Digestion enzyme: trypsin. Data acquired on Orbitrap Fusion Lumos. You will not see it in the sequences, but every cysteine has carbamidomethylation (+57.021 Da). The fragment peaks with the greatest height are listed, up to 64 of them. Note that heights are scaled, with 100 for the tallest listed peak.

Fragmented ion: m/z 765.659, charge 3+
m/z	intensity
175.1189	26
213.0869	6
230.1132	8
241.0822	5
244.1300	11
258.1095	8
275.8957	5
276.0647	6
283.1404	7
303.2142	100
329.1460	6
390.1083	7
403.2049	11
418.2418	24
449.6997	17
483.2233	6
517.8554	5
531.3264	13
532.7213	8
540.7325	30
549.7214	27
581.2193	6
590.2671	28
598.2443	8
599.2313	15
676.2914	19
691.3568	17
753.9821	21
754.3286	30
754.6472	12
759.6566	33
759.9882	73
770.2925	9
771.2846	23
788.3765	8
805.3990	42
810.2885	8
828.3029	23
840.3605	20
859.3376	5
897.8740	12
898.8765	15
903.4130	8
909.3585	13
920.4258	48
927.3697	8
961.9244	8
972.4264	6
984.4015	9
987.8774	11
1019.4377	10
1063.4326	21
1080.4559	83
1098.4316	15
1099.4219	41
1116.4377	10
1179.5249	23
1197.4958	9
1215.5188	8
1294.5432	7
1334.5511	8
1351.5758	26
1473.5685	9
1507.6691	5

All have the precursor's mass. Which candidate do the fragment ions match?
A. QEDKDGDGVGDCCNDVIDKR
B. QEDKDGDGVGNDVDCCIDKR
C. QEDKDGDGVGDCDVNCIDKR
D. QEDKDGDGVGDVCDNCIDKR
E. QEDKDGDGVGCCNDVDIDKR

QEDKDGDGVGDVCDNCIDKR, choice D.

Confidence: 0.99
What each peak is: 175.1189 -> y1, 230.1132 -> a2, 241.0822 -> b2-NH3, 244.1300 -> internal-DK, 258.1095 -> b2, 276.0647 -> internal-CD, 303.2142 -> y2, 329.1460 -> internal-GDGV, 390.1083 -> internal-CDN, 403.2049 -> y6²⁺, 418.2418 -> y3, 483.2233 -> b4-H2O, 531.3264 -> y4, 540.7325 -> y8²⁺, 549.7214 -> b11-H2O²⁺, 590.2671 -> y9²⁺, 598.2443 -> b5-H2O, 599.2313 -> b5-NH3, 676.2914 -> y11²⁺, 691.3568 -> y5, 759.6566 -> precursor-H2O³⁺, 759.9882 -> precursor-NH3³⁺, 770.2925 -> b7-H2O, 771.2846 -> b7-NH3, 788.3765 -> y6-NH3, 805.3990 -> y6, 828.3029 -> b8-NH3, 840.3605 -> y15²⁺, 897.8740 -> y16²⁺, 920.4258 -> y7, 927.3697 -> b9-NH3, 961.9244 -> y17²⁺, 987.8774 -> b18-H2O²⁺, 1019.4377 -> y18²⁺, 1063.4326 -> y8-NH3, 1080.4559 -> y8, 1098.4316 -> b11-H2O, 1099.4219 -> b11-NH3, 1116.4377 -> b11, 1179.5249 -> y9, 1197.4958 -> b12-H2O, 1215.5188 -> b12, 1294.5432 -> y10, 1334.5511 -> y11-NH3, 1351.5758 -> y11, 1507.6691 -> y13